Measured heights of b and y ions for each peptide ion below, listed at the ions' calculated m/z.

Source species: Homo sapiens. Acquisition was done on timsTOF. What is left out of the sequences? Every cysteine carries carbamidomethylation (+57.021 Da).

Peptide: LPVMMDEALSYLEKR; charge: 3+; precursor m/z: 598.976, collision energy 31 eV
mz: 303.214, int: 70 (y2+)
mz: 398.222, int: 98 (y6++)
mz: 432.257, int: 60 (y3+)
mz: 441.253, int: 80 (b4+)
mz: 454.764, int: 81 (y7++)
mz: 545.341, int: 81 (y4+)
mz: 554.803, int: 87 (y9++)
mz: 677.837, int: 81 (y11++)
mz: 687.320, int: 55 (b6+)
mz: 708.404, int: 55 (y5+)
mz: 743.357, int: 100 (y12++)
mz: 792.892, int: 52 (y13++)
mz: 795.436, int: 44 (y6+)
mz: 841.418, int: 53 (y14++)
mz: 908.520, int: 29 (y7+)
mz: 1087.516, int: 32 (b10+)
mz: 1108.600, int: 49 (y9+)

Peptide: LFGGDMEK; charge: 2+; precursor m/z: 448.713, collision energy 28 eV
mz: 261.160, int: 12 (b2+)
mz: 276.155, int: 10 (y2+)
mz: 318.181, int: 13 (b3+)
mz: 407.196, int: 12 (y3+)
mz: 522.223, int: 5 (y4+)
mz: 579.244, int: 17 (y5+)
mz: 621.270, int: 8 (b6+)
mz: 636.266, int: 100 (y6+)
mz: 783.334, int: 60 (y7+)

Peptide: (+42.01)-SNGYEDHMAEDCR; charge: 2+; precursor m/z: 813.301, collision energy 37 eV
mz: 244.093, int: 56 (b2+)
mz: 301.114, int: 50 (b3+)
mz: 335.150, int: 77 (y2+)
mz: 450.177, int: 67 (y3+)
mz: 464.178, int: 30 (b4+)
mz: 593.220, int: 25 (b5+)
mz: 650.256, int: 81 (y5+)
mz: 708.247, int: 43 (b6+)
mz: 781.297, int: 50 (y6+)
mz: 845.306, int: 48 (b7+)
mz: 918.356, int: 47 (y7+)
mz: 976.346, int: 100 (b8+)
mz: 1033.383, int: 23 (y8+)
mz: 1047.384, int: 37 (b9+)
mz: 1162.425, int: 35 (y9+)
mz: 1291.453, int: 38 (b11+)

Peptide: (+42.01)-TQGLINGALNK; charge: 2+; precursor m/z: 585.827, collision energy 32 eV
mz: 329.146, int: 39 (b3+)
mz: 442.230, int: 23 (b4+)
mz: 502.298, int: 22 (y5+)
mz: 555.314, int: 10 (b5+)
mz: 616.341, int: 67 (y6+)
mz: 669.357, int: 18 (b6+)
mz: 729.425, int: 100 (y7+)
mz: 842.509, int: 64 (y8+)
mz: 910.499, int: 22 (b9+)
mz: 1027.589, int: 18 (y10+)

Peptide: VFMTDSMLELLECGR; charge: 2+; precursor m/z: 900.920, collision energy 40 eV
mz: 247.144, int: 51 (b2+)
mz: 378.185, int: 84 (b3+)
mz: 392.171, int: 25 (y3+)
mz: 479.232, int: 70 (b4+)
mz: 521.214, int: 98 (y4+)
mz: 594.259, int: 58 (b5+)
mz: 634.298, int: 100 (y5+)
mz: 681.291, int: 53 (b6+)
mz: 747.382, int: 82 (y6+)
mz: 812.332, int: 71 (b7+)
mz: 876.424, int: 49 (y7+)
mz: 925.416, int: 55 (b8+)
mz: 989.508, int: 29 (y8+)
mz: 1054.458, int: 56 (b9+)
mz: 1120.549, int: 41 (y9+)
mz: 1167.542, int: 32 (b10+)
mz: 1207.581, int: 26 (y10+)
mz: 1322.608, int: 36 (y11+)
mz: 1423.656, int: 23 (y12+)
mz: 1554.696, int: 26 (y13+)

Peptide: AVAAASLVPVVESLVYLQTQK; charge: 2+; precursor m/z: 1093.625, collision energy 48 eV
mz: 242.150, int: 25 (b3+)
mz: 313.187, int: 18 (b4+)
mz: 376.219, int: 25 (y3+)
mz: 471.256, int: 73 (b6+)
mz: 504.278, int: 40 (y4+)
mz: 584.340, int: 62 (b7+)
mz: 617.362, int: 28 (y5+)
mz: 683.409, int: 100 (b8+)
mz: 780.425, int: 24 (y6+)
mz: 879.530, int: 13 (b10+)
mz: 992.578, int: 15 (y8+)
mz: 1079.609, int: 14 (y9+)
mz: 1107.641, int: 13 (b12+)
mz: 1307.721, int: 24 (y11+)
mz: 1503.842, int: 14 (y13+)
mz: 1602.910, int: 25 (y14+)

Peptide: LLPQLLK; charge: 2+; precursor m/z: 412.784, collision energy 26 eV
mz: 260.197, int: 10 (y2+)
mz: 373.281, int: 17 (y3+)
mz: 452.287, int: 18 (b4+)
mz: 501.340, int: 14 (y4+)
mz: 598.392, int: 100 (y5+)
mz: 711.476, int: 9 (y6+)

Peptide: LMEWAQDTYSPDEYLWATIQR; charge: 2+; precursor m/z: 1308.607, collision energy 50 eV
mz: 374.174, int: 79 (b3+)
mz: 416.262, int: 60 (y3+)
mz: 517.309, int: 62 (y4+)
mz: 560.254, int: 39 (b4+)
mz: 588.346, int: 44 (y5+)
mz: 631.291, int: 100 (b5+)
mz: 774.426, int: 43 (y6+)
mz: 874.376, int: 55 (b7+)
mz: 975.424, int: 93 (b8+)
mz: 1138.487, int: 57 (b9+)
mz: 1225.519, int: 84 (b10+)
mz: 1391.695, int: 24 (y11+)
mz: 1478.727, int: 63 (y12+)
mz: 1641.791, int: 34 (y13+)

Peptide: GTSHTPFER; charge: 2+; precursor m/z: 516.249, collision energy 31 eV
mz: 304.162, int: 28 (y2+)
mz: 451.230, int: 49 (y3+)
mz: 548.283, int: 29 (y4+)
mz: 581.268, int: 14 (b6+)
mz: 728.336, int: 23 (b7+)
mz: 786.389, int: 5 (y6+)
mz: 857.379, int: 8 (b8+)
mz: 873.421, int: 100 (y7+)
mz: 974.469, int: 9 (y8+)

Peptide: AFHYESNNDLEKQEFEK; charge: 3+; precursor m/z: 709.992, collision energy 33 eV
mz: 276.155, int: 70 (y2+)
mz: 356.172, int: 100 (b3+)
mz: 404.714, int: 61 (y6++)
mz: 423.224, int: 28 (y3+)
mz: 469.235, int: 34 (y7++)
mz: 519.235, int: 48 (b4+)
mz: 525.777, int: 48 (y8++)
mz: 539.715, int: 71 (b9++)
mz: 552.266, int: 77 (y4+)
mz: 648.278, int: 47 (b5+)
mz: 680.325, int: 44 (y5+)
mz: 724.826, int: 70 (b12++)
mz: 735.310, int: 32 (b6+)
mz: 740.849, int: 71 (y12++)
mz: 805.371, int: 41 (y13++)
mz: 808.420, int: 22 (y6+)
mz: 849.353, int: 29 (b7+)
mz: 853.376, int: 97 (b14++)
mz: 886.902, int: 93 (y14++)
mz: 937.463, int: 22 (y7+)
mz: 955.432, int: 85 (y15++)
mz: 991.432, int: 95 (b16++)
mz: 1028.966, int: 69 (y16++)
mz: 1050.547, int: 25 (y8+)
mz: 1078.422, int: 32 (b9+)
mz: 1165.573, int: 29 (y9+)

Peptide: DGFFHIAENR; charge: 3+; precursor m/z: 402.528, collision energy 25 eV
mz: 370.196, int: 64 (y6++)
mz: 418.204, int: 27 (y3+)
mz: 443.730, int: 100 (y7++)
mz: 489.242, int: 38 (y4+)
mz: 602.326, int: 38 (y5+)
mz: 739.385, int: 49 (y6+)

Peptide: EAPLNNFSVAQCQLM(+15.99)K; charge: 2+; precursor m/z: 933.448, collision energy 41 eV
mz: 411.224, int: 52 (b4+)
mz: 525.267, int: 45 (b5+)
mz: 535.291, int: 88 (y4+)
mz: 695.321, int: 55 (y5+)
mz: 786.378, int: 59 (b7+)
mz: 823.380, int: 67 (y6+)
mz: 873.410, int: 60 (b8+)
mz: 894.417, int: 72 (y7+)
mz: 993.486, int: 47 (y8+)
mz: 1043.516, int: 100 (b10+)
mz: 1080.518, int: 64 (y9+)
mz: 1227.586, int: 60 (y10+)
mz: 1455.672, int: 61 (y12+)